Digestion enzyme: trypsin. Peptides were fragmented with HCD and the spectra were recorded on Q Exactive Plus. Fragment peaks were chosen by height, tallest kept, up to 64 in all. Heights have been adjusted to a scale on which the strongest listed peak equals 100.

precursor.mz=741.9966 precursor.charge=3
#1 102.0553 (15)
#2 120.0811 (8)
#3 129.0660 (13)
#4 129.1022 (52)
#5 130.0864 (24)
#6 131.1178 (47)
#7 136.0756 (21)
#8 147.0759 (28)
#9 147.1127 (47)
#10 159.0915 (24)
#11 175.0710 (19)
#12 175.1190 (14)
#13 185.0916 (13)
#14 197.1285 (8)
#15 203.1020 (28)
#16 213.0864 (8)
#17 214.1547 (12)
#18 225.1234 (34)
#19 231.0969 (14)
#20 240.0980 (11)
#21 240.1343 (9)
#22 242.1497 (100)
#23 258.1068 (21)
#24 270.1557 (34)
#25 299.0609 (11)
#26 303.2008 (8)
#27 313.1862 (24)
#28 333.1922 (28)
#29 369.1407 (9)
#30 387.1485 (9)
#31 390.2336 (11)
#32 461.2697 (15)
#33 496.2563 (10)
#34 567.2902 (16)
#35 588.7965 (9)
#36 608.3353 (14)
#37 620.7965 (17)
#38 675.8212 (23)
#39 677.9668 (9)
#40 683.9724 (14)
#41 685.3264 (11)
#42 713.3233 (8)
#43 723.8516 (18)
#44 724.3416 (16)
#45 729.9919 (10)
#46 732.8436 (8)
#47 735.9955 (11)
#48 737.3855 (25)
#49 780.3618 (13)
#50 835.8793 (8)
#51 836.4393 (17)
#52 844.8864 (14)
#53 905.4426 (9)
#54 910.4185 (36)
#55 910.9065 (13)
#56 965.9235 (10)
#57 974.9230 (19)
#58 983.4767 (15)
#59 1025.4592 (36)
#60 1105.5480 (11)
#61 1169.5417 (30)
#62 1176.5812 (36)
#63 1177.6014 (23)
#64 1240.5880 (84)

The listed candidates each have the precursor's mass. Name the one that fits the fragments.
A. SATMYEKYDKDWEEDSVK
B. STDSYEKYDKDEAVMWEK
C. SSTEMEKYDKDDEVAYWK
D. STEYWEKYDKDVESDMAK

SSTEMEKYDKDDEVAYWK (C).

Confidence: 99%
Ions assigned: 129.1022 [y1-H2O+] | 147.1127 [y1+] | 910.4185 [y7+] | 1025.4592 [y8+] | 333.1922 [y2+] | 147.0759 [a2+] | 159.0915 [immonium W] | 130.0864 [y1-NH3+] | 258.1068 [b3-H2O+] | 136.0756 [immonium Y] | 175.0710 [b2+] | 974.9230 [y15++] | 567.2902 [y4+] | 102.0553 [immonium E] | 683.9724 [y16+++] | 844.8864 [y13++] | 780.3618 [y12++] | 735.9955 [parent-H2O+++] | 496.2563 [y3+] | 965.9235 [y15-H2O++] | 387.1485 [b4-H2O+] | 835.8793 [y13-H2O++]